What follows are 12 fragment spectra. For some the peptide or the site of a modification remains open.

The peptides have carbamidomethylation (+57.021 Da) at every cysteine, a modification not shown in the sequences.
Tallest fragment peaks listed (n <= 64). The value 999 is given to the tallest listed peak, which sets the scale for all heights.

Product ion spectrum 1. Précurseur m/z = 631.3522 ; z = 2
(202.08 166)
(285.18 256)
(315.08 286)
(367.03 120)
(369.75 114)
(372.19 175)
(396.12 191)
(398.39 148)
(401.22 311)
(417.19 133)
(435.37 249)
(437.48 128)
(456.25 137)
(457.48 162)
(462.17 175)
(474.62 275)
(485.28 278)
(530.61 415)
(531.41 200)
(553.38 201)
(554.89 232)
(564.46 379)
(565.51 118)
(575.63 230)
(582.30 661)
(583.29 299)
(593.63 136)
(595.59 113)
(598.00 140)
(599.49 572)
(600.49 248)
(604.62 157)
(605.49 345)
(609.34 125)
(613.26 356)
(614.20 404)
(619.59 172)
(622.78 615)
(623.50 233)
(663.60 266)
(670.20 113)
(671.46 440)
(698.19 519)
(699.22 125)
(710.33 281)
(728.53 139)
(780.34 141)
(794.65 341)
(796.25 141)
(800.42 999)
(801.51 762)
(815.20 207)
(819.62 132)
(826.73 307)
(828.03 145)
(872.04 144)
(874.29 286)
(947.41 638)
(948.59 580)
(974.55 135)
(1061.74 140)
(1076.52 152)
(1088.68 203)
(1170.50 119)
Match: SNLFHVEFLR, probable, 90%
Mass error: +22.4 ppm | Bonds covered: 7 of 9 | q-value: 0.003 | Organism: Oryza sativa | Neutral mass: 1260.690 Da
Peaks accounted for: b2 (202.08) | b3 (315.08) | y6(2+) (401.22) | y3-H2O (417.19) | y3 (435.37) | b4 (462.17) | y8(2+) (530.61) | y4 (564.46) | y4 iso1 (565.51) | b5 (599.49) | b5 iso1 (600.49) | y5 (663.60) | b6 (698.19) | b6 iso1 (699.22) | y6 (800.42) | y7 (947.41) | b8 (974.55)

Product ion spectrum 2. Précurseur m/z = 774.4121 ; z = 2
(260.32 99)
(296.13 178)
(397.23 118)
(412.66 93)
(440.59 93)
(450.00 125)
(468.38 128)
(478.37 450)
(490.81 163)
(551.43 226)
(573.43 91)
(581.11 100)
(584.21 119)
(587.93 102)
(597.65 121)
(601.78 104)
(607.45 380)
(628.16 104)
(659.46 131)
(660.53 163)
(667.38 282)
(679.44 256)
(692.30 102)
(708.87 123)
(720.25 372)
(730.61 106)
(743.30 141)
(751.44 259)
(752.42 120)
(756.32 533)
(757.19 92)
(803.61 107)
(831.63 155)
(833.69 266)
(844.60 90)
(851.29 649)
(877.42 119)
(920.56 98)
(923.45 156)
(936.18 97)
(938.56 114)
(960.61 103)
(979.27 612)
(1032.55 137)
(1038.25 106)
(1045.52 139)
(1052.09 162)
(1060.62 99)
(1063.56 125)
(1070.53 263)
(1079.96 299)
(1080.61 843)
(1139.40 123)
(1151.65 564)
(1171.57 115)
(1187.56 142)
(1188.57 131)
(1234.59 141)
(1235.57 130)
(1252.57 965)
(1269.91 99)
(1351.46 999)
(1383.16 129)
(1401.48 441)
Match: no peptide assigned
Neutral mass: 1546.810 Da

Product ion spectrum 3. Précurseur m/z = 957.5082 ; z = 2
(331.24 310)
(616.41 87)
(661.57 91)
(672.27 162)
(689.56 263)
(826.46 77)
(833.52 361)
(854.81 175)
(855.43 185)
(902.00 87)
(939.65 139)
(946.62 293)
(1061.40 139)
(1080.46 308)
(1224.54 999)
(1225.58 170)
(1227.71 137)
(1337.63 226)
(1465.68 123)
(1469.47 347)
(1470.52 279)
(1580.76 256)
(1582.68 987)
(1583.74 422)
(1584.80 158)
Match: unassigned
Neutral mass: 1913.002 Da

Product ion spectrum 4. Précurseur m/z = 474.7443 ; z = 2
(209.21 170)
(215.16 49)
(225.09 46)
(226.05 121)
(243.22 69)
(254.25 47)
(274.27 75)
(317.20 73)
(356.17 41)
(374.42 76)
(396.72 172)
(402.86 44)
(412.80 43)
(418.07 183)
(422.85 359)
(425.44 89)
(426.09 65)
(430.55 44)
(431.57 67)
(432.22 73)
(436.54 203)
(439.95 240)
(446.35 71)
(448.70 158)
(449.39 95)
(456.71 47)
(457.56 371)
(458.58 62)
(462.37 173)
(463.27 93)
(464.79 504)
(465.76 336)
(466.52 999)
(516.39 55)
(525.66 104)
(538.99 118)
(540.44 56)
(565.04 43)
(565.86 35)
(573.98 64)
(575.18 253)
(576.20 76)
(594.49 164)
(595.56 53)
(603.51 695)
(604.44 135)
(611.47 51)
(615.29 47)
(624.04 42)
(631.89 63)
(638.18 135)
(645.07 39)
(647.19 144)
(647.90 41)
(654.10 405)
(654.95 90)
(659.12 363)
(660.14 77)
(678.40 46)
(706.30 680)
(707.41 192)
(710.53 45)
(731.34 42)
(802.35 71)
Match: NKMEEVAK, confident, 98%
Mass error: -0.6 ppm | Bonds covered: 7 of 7 | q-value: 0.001 | Neutral mass: 947.474 Da
Peaks accounted for: a2 (215.16) | b2-H2O (225.09) | b2-NH3 (226.05) | b2 (243.22) | y3 (317.20) | b3-H2O (356.17) | y7(2+) (418.07) | y4 (446.35) | y5 (575.18) | y5 iso1 (576.20) | b5-NH3 (615.29) | y6 (706.30) | y6 iso1 (707.41) | b6 (731.34) | b7 (802.35)

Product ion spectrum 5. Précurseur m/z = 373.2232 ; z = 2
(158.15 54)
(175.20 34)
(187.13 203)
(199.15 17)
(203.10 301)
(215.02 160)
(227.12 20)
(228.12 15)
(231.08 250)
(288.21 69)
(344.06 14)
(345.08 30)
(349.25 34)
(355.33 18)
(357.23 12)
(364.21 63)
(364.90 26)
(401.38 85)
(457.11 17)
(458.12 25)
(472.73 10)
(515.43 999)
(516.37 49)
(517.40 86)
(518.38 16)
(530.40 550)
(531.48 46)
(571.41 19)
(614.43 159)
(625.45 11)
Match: MAAALLR, likely, 75% or VMGGLLR, unlikely, 10%
More than one peptide fits the precursor and some of the fragments.
Neutral mass: 744.432 Da
Peaks accounted for, assuming the first: y1-NH3 (158.15) | b2 (203.10) | y2 (288.21) | b4 (345.08) | precursor-H2O(2+) (364.21) | y3 (401.38) | b5 (458.12) | y6 (614.43)

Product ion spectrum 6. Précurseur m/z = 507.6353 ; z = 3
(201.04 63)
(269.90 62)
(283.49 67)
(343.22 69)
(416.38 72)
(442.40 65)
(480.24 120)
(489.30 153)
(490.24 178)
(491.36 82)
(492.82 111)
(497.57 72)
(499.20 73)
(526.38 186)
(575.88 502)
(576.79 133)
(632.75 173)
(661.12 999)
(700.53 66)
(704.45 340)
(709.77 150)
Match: LSGLVTNLIIAGHGR, probable, 90%
Mass error: +0.4 ppm | Bonds covered: 5 of 14 | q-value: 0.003 | Neutral mass: 1519.884 Da
Peaks accounted for: b2 (201.04) | a5 (442.40) | y5-NH3 (480.24) | y10(2+) (526.38) | y11(2+) (575.88) | y12(2+) (632.75) | y13(2+) (661.12) | y14(2+) (704.45)

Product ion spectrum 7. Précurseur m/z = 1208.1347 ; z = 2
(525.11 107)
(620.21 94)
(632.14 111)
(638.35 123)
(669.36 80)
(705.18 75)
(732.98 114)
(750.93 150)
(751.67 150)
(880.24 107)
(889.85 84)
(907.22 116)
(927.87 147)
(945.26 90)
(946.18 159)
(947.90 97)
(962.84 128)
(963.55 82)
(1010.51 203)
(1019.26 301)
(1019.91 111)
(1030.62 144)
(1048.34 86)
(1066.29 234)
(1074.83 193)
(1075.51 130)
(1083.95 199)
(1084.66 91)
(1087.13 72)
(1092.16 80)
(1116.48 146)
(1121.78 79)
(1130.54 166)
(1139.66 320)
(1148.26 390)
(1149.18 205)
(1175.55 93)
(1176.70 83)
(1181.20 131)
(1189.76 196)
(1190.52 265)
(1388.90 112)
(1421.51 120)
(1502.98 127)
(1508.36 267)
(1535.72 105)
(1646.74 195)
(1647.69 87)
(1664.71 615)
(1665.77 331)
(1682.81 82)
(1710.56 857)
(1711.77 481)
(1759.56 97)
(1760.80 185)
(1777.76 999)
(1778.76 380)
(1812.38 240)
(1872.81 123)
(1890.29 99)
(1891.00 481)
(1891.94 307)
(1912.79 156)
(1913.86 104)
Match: none found
Neutral mass: 2414.255 Da

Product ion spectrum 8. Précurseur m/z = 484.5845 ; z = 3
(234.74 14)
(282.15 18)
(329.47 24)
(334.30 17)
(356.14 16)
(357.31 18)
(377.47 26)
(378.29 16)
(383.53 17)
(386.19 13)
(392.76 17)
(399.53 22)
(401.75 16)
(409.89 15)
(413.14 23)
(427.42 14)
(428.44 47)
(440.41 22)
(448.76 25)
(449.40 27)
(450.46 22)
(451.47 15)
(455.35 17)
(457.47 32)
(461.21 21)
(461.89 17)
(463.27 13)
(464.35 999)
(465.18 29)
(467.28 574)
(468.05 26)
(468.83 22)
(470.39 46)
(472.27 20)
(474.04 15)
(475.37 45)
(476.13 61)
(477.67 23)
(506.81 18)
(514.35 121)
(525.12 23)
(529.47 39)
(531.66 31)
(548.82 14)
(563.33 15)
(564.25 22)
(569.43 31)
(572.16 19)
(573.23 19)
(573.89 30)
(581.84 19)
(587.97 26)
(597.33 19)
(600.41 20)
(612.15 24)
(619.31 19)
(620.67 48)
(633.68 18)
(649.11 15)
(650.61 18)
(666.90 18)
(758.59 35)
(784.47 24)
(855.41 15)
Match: no reliable match
Neutral mass: 1450.732 Da

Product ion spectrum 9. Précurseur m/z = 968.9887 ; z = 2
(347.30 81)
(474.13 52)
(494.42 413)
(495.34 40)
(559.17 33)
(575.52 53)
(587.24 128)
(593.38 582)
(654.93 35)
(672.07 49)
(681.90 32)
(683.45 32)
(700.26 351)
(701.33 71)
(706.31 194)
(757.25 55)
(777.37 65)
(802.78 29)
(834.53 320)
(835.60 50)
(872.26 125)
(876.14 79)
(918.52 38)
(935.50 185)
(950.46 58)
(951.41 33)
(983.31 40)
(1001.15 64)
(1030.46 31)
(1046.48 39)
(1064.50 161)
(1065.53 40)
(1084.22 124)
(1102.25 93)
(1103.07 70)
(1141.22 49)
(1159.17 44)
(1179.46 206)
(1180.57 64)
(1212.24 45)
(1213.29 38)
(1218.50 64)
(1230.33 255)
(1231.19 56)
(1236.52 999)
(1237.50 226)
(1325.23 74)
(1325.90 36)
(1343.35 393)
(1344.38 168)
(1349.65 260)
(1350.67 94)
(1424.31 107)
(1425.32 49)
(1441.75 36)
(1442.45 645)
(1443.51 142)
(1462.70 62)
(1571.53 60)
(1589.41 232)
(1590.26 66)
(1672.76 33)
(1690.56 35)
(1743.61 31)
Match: IAECLIGDETGAIVFTAR isolated at M+1, probable, 90%
Bonds covered: 13 of 17 | Neutral mass: 1935.963 Da (M+1 peak)
Peaks accounted for: y3 (347.30) | b4 (474.13) | y4 (494.42) | y4 iso1 (495.34) | a5 (559.17) | b5 (587.24) | y5 (593.38) | b6 (700.26) | b6 iso1 (701.33) | y6 (706.31) | b7 (757.25) | y7 (777.37) | y8 (834.53) | y8 iso1 (835.60) | b8 (872.26) | y9-NH3 (918.52) | y9 (935.50) | b9-H2O (983.31) | y10-H2O (1046.48) | y10 (1064.50) | y10 iso1 (1065.53) | b10-H2O (1084.22) | b10 (1102.25) | b10 iso1 (1103.07) | y11 (1179.46) | y11 iso1 (1180.57) | y12-H2O (1218.50) | b12 (1230.33) | b12 iso1 (1231.19) | y12 (1236.52) | y12 iso1 (1237.50) | b13 (1343.35) | b13 iso1 (1344.38) | y13 (1349.65) | y13 iso1 (1350.67) | b14 (1442.45) | b14 iso1 (1443.51) | y14 (1462.70) | b15-H2O (1571.53) | b15 (1589.41) | b15 iso1 (1590.26) | b16-H2O (1672.76) | b16 (1690.56)

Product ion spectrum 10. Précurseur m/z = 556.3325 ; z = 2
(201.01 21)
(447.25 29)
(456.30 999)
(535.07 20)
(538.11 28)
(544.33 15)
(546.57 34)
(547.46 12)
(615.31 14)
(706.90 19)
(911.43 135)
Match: TVPQVFVHGK, possible, 50%
Neutral mass: 1110.650 Da
Peaks accounted for: b2 (201.01) | y8(2+) (456.30) | y8 (911.43)

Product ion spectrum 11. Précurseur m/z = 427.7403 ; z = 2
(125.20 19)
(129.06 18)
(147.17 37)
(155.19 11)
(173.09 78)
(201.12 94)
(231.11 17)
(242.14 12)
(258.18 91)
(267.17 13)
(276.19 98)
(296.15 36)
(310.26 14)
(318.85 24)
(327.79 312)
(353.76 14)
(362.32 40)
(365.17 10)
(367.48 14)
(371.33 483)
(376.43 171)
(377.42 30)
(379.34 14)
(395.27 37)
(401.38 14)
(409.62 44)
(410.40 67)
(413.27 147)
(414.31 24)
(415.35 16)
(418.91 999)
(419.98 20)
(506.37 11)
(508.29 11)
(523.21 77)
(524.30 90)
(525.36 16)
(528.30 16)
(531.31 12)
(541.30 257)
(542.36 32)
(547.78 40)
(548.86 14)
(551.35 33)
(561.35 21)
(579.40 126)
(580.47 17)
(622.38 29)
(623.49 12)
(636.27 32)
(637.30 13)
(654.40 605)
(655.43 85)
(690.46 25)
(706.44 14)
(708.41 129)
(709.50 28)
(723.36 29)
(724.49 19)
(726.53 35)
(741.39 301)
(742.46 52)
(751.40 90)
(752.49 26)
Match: LSIQHEK, probable, 95%
Mass error: +0.3 ppm | Bonds covered: 6 of 6 | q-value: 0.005 | Neutral mass: 853.466 Da
Peaks accounted for: y1 (147.17) | a2 (173.09) | b2 (201.12) | y2-H2O (258.18) | y2 (276.19) | b3-H2O (296.15) | y5(2+) (327.79) | y6(2+) (371.33) | y3-H2O (395.27) | y3 (413.27) | precursor-H2O(2+) (418.91) | y4-H2O (523.21) | y4-NH3 (524.30) | y4-NH3 iso1 (525.36) | y4 (541.30) | y4 iso1 (542.36) | a5 (551.35) | b5-H2O (561.35) | b5 (579.40) | b5 iso1 (580.47) | y5 (654.40) | y5 iso1 (655.43) | b6-H2O (690.46) | b6 (708.41) | b6 iso1 (709.50) | y6-H2O (723.36) | y6 (741.39) | y6 iso1 (742.46)

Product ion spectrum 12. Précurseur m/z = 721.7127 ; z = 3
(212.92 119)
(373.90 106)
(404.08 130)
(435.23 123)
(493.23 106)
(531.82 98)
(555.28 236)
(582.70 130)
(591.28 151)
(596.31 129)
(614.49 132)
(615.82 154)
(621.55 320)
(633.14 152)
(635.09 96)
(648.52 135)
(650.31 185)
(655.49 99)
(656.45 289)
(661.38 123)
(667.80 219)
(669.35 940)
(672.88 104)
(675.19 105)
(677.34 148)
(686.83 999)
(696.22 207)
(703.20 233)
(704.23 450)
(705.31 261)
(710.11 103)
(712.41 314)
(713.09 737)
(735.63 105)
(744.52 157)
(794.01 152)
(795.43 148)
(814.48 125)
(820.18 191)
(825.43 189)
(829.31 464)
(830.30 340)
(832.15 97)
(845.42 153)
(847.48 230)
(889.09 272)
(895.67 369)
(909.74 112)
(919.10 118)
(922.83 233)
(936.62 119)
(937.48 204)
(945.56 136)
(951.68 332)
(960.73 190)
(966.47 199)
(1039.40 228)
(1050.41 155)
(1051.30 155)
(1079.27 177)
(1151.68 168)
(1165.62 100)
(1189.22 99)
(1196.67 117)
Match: no reliable match
Neutral mass: 2162.116 Da

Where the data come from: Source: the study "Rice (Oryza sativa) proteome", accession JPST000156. Taxon: Oryza sativa. The digest was prepared with trypsin. Tandem mass spectra were obtained on LTQ Orbitrap. Fragment masses are of low resolution, good to about 0.5 m/z.